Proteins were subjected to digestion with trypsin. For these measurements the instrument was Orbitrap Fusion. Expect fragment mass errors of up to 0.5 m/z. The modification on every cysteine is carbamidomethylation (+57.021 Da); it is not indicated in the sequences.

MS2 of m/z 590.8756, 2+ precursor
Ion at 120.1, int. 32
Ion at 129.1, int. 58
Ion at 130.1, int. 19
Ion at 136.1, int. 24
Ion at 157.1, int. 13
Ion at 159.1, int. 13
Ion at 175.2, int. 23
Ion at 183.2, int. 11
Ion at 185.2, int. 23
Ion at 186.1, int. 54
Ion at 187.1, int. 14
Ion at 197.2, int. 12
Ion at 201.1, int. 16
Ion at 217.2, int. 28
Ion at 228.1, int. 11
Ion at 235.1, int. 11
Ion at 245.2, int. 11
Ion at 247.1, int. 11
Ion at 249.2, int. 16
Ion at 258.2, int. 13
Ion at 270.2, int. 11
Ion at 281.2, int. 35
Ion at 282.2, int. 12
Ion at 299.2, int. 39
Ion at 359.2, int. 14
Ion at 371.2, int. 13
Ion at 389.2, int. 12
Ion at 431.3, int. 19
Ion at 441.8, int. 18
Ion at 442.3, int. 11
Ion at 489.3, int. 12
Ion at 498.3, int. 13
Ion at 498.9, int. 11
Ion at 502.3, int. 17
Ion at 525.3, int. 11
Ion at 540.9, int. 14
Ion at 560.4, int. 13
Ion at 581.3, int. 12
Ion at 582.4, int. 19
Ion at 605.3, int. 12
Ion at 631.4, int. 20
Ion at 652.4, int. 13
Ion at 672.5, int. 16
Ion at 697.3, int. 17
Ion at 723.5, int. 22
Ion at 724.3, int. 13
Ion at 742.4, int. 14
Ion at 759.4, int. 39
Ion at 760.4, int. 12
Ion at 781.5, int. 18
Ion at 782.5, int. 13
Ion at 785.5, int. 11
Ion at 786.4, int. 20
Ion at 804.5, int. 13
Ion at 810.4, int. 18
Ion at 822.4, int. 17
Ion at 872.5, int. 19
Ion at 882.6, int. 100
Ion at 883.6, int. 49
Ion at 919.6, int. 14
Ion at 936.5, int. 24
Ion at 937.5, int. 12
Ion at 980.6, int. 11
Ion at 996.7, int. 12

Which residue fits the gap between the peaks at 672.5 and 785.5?
They sit 113.0 apart, and that matches leucine or isoleucine (L/I) (residue mass 113.1).

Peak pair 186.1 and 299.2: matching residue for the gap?
Peak-to-peak difference 113.1; matches leucine or isoleucine (L/I), residue mass 113.1.

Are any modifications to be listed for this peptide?
No reportable modification.

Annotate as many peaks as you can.
431.3 = y4; 502.3 = y5 +A; 672.5 = y7 +GI; 785.5 = y8 +L; 882.6 = y9 +P; 441.8 = y9²⁺; 498.3 = y10²⁺ +L; 186.1 = b2 +GK; 299.2 = b3 +L; 129.1 = y1-H2O; 281.2 = b3-H2O; 883.6 = y9 M+1

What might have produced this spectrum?
1) GKLPLGIAQVGK (confidence 99%)

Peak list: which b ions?
b2 and b3.

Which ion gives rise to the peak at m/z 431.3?
The signal at m/z 431.3 corresponds to y4, namely the last 4 residues (QVGK), charge 1+.